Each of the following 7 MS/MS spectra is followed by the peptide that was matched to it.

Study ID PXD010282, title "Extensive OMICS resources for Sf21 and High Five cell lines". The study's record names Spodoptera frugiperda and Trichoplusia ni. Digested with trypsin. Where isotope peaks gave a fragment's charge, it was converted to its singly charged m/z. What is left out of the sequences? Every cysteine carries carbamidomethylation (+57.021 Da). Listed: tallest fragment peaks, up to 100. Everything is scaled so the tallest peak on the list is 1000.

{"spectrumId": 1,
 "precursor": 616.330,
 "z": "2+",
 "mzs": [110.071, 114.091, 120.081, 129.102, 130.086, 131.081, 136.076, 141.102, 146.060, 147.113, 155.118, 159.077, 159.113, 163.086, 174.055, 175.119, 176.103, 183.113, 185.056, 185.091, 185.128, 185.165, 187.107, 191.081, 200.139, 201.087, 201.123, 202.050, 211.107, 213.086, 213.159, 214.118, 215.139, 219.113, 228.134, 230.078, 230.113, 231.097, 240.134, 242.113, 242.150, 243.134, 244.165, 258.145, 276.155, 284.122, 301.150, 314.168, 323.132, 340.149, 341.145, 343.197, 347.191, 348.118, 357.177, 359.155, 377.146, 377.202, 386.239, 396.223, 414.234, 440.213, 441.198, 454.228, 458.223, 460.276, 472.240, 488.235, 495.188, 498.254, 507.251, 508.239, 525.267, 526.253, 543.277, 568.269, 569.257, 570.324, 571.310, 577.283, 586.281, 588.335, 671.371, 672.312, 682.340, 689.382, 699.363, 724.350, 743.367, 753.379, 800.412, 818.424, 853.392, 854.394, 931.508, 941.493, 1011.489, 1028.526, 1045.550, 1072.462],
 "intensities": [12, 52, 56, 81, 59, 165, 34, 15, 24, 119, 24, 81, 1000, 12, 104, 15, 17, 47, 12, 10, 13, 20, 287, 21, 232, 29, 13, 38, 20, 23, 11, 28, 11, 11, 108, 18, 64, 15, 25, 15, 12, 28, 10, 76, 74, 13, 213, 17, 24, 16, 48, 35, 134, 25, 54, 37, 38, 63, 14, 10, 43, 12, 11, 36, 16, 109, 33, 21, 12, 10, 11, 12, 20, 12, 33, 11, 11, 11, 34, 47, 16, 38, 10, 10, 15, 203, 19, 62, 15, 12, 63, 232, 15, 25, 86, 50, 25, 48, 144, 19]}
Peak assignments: 159.113 [a2], 187.107 [b2], 200.139 [int(NL-CO)], 818.424 [y7], 301.150 [b3], 689.382 [y6], 1045.550 [y9], 347.191 [y3], 147.113 [y1], 460.276 [y4], 228.134 [int(NL)], 931.508 [y8], 129.102 [y1-H2O], 258.145 [y2-H2O], 276.155 [y2], 230.113 [int(TQ)], 800.412 [y7-H2O], 130.086 [y1-NH3], 357.177 [int(NLE)], 341.145 [int(ETQ-H2O)], 1028.526 [y9-NH3], 414.234 [b4], 588.335 [y5], 359.155 [int(ETQ)], 343.197 [int(TQL)], 571.310 [y5-NH3], 543.277 [b5], 472.240 [int(LETQ)], 201.087 [int(AE)], 243.134 [int(LE)], 214.118 [int(VN)], 213.086 [int(ET-H2O)], 525.267 [b5-H2O], 314.168 [int(LAE)], 458.223 [int(NLET)], 231.097 [int(ET)], 386.239 [a4], 185.128 [int(LA)], 284.122 [b3-NH3], 242.150 [int(QL)], 526.253 [b5-NH3], 570.324 [y5-H2O], 215.139 [int(LE-CO)], 671.371 [y6-H2O], 396.223 [b4-H2O]
What it could be:
#1 SVNLETQLAEK	confident

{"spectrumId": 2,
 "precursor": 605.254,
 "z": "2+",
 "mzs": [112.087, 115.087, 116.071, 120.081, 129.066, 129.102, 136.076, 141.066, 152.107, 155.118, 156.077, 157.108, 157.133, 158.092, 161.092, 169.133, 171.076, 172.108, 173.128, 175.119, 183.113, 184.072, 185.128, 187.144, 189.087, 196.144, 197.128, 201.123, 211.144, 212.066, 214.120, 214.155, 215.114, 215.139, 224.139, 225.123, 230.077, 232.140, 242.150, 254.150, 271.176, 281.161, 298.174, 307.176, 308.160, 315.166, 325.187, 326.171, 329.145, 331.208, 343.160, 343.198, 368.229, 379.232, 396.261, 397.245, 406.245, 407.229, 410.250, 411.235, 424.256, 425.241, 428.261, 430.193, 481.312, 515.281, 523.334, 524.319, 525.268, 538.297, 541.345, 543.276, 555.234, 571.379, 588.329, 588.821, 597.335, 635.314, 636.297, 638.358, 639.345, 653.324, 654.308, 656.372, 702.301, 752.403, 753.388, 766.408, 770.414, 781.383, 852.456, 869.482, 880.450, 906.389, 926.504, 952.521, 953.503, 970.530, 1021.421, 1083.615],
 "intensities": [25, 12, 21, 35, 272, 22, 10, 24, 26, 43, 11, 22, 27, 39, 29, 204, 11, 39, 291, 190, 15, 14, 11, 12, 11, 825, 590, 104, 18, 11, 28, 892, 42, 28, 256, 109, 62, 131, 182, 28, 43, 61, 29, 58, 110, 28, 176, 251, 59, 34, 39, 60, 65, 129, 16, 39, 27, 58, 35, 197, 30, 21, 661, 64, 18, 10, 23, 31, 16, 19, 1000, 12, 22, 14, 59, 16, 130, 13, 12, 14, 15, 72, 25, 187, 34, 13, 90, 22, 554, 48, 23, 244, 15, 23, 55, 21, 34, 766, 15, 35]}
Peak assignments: 175.119 [y1], 158.092 [y1-NH3], 120.081 [F immonium], 702.301 [y5], 161.092 [a2], 112.087 [R-NH3 immonium], 906.389 [y7], 555.234 [y4], 157.108 [y1-H2O], 1021.421 [y8], 171.076 [b2-H2O], 189.087 [b2], 136.076 [Y immonium]
What it could be:
#1 TSDGFFGCYR	probable

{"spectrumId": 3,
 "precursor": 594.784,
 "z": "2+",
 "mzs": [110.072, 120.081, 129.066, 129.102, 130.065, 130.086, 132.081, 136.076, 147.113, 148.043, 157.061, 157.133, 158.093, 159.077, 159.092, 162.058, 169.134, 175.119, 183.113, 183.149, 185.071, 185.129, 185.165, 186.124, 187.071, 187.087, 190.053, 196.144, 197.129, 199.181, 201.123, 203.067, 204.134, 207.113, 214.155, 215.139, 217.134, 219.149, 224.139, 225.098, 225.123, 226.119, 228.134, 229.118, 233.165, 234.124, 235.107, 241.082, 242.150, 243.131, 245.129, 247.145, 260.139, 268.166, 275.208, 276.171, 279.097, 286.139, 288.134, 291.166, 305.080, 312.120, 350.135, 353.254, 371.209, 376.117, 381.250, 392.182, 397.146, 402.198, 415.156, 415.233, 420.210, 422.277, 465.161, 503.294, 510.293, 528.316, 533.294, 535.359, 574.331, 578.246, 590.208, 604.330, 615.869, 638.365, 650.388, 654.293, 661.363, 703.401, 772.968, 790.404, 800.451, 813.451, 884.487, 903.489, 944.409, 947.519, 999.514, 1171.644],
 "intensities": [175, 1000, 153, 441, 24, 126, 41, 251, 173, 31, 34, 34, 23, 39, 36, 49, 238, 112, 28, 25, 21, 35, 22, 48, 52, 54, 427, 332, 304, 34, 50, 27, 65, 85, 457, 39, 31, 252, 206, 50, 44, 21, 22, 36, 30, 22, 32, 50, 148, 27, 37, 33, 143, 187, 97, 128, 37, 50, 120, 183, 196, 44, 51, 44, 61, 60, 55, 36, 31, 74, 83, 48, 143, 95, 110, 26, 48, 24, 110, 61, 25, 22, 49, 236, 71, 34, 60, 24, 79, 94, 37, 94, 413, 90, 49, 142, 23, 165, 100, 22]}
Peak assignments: 120.081 [F immonium], 129.102 [y1-H2O], 190.053 [b1], 136.076 [Y immonium], 305.080 [b2], 147.113 [y1], 130.086 [y1-NH3], 465.161 [int(DAYD)], 999.514 [y8], 275.208 [y2], 422.277 [y3], 813.451 [y6], 535.359 [y4], 376.117 [b3], 650.388 [y5], 350.135 [int(DAY)], 241.082 [b2-CH4SO], 590.208 [b5-CH4SO], 162.058 [a1], 884.487 [y7], 312.120 [b3-CH4SO], 392.182 [int(YDI)]
What it could be:
#1 (ac)-M(ox)DAYDIFKK	confident

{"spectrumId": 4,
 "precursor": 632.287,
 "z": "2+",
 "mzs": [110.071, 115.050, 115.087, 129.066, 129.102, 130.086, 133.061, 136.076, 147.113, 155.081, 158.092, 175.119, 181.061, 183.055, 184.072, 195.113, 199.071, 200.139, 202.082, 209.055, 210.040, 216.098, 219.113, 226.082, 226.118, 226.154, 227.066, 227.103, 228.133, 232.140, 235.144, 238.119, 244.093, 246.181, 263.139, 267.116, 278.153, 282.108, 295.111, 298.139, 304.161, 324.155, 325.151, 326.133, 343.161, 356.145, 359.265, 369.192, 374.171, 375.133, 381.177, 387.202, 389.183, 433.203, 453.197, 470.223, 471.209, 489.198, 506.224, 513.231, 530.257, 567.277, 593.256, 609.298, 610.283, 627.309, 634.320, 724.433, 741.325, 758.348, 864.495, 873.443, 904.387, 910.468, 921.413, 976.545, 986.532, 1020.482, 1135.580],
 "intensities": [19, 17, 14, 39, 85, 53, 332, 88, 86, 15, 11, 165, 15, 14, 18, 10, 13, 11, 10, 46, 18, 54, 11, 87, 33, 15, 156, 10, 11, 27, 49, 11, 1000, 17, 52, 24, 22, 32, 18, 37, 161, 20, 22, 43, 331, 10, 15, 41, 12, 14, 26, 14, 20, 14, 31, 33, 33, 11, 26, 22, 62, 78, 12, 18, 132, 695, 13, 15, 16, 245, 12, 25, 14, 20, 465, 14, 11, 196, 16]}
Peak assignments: 244.093 [b2], 627.309 [y5], 921.413 [y7], 343.161 [b3], 758.348 [y6], 1020.482 [y8], 175.119 [y1], 304.161 [y2], 227.066 [b2-NH3], 610.283 [y5-NH3], 136.076 [Y immonium], 226.082 [b2-H2O], 530.257 [y4], 216.098 [a2], 263.139 [int(VY)], 235.144 [int(VY-CO)], 326.133 [b3-NH3], 453.197 [int(PPEE)], 506.224 [b4], 267.116 [int(YM-CO)], 325.151 [b3-H2O], 513.231 [y4-NH3], 324.155 [int(PPE)], 609.298 [y5-H2O], 295.111 [int(YM)], 741.325 [y6-NH3], 904.387 [y7-NH3], 433.203 [y3], 489.198 [b4-NH3], 158.092 [y1-NH3], 228.133 [int(QV)], 200.139 [int(QV-CO)], 195.113 [int(PP)], 227.103 [int(PE)], 356.145 [int(PEE)]
What it could be:
#1 DQVYMPPEER	confident

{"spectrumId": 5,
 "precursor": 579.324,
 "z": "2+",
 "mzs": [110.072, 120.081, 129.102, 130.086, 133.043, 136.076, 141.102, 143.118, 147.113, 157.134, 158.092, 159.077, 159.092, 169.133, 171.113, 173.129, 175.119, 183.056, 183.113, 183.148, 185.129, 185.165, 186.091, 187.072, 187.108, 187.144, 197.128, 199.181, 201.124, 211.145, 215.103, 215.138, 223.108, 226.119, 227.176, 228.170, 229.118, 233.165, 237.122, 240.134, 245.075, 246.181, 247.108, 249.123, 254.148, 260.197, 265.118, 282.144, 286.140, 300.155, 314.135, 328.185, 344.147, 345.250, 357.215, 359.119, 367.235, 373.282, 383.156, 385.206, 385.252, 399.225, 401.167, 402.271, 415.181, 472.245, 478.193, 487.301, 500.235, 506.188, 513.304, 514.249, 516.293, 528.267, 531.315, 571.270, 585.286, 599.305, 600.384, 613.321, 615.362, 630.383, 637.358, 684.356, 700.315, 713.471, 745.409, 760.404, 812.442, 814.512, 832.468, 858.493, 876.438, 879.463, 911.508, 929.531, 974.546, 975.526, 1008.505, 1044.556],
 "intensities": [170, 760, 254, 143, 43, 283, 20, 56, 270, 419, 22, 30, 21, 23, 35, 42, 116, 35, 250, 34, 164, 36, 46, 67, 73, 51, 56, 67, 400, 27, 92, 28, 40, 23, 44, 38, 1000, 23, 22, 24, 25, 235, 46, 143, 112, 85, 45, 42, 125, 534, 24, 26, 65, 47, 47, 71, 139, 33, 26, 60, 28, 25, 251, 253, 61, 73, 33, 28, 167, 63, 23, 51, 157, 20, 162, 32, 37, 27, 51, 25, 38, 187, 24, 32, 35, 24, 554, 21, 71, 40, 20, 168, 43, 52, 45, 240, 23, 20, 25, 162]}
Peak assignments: 229.118 [b2], 745.409 [y7], 300.155 [b3], 157.134 [int(AI-CO)], 201.124 [a2], 147.113 [y1], 129.102 [y1-H2O], 402.271 [y4], 401.167 [int(DVEG)], 929.531 [y9], 246.181 [y2], 630.383 [y6], 858.493 [y8], 185.129 [int(AI)], 1044.556 [y10], 531.315 [y5], 130.086 [y1-NH3], 286.140 [int(VEG)], 215.103 [int(DV)], 187.108 [int(DV-CO)], 187.072 [int(DA)], 344.147 [int(DVE)], 415.181 [int(DAID)], 385.206 [int(VEGV)], 345.250 [y3], 282.144 [b3-H2O], 228.170 [y2-H2O], 159.077 [int(DA-CO)], 328.185 [int(IDV)], 399.225 [int(AIDV)], 513.304 [y5-H2O], 528.267 [b5]
What it could be:
#1 LDAIDVEGVVK	confident

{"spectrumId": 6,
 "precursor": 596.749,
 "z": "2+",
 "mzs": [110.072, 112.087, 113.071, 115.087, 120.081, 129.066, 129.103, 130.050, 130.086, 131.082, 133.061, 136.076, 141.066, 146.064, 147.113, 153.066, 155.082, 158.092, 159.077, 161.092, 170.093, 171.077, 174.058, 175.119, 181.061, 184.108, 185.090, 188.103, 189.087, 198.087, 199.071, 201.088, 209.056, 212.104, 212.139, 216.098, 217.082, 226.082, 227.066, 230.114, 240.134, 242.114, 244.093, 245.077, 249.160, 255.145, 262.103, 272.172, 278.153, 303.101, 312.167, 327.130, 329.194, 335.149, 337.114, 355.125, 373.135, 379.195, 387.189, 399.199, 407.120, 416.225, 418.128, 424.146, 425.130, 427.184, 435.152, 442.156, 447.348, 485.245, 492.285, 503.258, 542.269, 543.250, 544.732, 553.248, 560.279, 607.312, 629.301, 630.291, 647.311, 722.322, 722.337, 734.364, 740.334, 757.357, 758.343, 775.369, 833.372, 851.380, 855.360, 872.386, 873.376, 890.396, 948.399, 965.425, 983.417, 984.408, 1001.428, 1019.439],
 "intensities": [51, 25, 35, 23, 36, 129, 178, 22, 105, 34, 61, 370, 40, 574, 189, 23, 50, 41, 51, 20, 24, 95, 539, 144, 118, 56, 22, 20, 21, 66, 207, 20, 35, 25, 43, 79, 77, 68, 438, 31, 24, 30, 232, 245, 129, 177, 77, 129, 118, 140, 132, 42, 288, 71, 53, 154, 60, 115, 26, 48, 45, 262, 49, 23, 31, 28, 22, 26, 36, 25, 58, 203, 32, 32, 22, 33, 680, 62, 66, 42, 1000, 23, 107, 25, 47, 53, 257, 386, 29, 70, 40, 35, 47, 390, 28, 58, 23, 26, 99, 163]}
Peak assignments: 647.311 [y7], 560.279 [y6], 146.064 [a1], 174.058 [b1], 227.066 [int(ED-H2O)], 890.396 [y9], 775.369 [y8], 329.194 [y3], 416.225 [y4], 758.343 [y8-NH3], 245.077 [int(ED)], 244.093 [int(DQ)], 503.258 [y5], 255.145 [y2-NH3], 1019.439 [y10], 355.125 [int(EDQ-H2O)], 175.119 [y1], 303.101 [b2], 312.167 [y3-NH3], 272.172 [y2], 1001.428 [y10-H2O], 216.098 [int(QS)], 217.082 [int(ED-CO)], 629.301 [y7-H2O], 198.087 [int(QS-H2O)], 373.135 [int(EDQ)], 757.357 [y8-H2O], 155.082 [int(GP)], 418.128 [b3], 399.199 [y4-NH3], 873.376 [y9-NH3], 630.291 [y7-NH3], 158.092 [y1-NH3], 872.386 [y9-H2O], 543.250 [y6-NH3], 542.269 [y6-H2O], 242.114 [int(SGP)], 112.087 [R-NH3 immonium], 485.245 [y5-H2O], 188.103 [int(QS-CO)]
What it could be:
#1 (ac)-MEDQSGSSGPR	confident

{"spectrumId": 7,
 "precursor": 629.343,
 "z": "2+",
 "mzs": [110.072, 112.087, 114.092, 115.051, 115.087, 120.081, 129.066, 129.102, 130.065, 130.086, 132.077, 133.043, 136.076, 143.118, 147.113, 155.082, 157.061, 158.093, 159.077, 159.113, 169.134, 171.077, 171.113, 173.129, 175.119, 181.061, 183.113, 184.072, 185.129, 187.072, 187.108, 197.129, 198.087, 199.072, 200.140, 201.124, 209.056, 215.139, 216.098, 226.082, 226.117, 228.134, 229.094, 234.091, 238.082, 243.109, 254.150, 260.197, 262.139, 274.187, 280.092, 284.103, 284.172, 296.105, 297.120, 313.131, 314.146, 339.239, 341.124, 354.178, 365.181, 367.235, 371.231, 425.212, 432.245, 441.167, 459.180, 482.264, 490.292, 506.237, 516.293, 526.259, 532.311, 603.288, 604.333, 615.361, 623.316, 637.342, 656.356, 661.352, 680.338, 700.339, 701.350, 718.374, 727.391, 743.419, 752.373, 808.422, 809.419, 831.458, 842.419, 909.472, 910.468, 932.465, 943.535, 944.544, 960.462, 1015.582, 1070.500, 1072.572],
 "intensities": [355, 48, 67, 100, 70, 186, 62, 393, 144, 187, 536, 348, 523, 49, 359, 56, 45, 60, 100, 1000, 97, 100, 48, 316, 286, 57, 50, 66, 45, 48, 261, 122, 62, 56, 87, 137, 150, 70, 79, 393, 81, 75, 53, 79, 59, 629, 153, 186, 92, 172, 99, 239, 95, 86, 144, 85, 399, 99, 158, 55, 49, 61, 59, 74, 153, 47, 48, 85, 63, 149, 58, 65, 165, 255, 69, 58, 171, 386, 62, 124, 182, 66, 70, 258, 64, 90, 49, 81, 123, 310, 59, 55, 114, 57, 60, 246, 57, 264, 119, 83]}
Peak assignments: 243.109 [b2], 314.146 [b3], 129.102 [y1-H2O], 226.082 [b2-NH3], 147.113 [y1], 831.458 [y7], 1015.582 [y9], 718.374 [y6], 944.544 [y8], 130.086 [y1-NH3], 260.197 [y2], 297.120 [b3-NH3], 701.350 [y6-NH3], 604.333 [y5], 490.292 [y4], 371.231 [y3-H2O]
What it could be:
#1 NQALLNNTELK	confident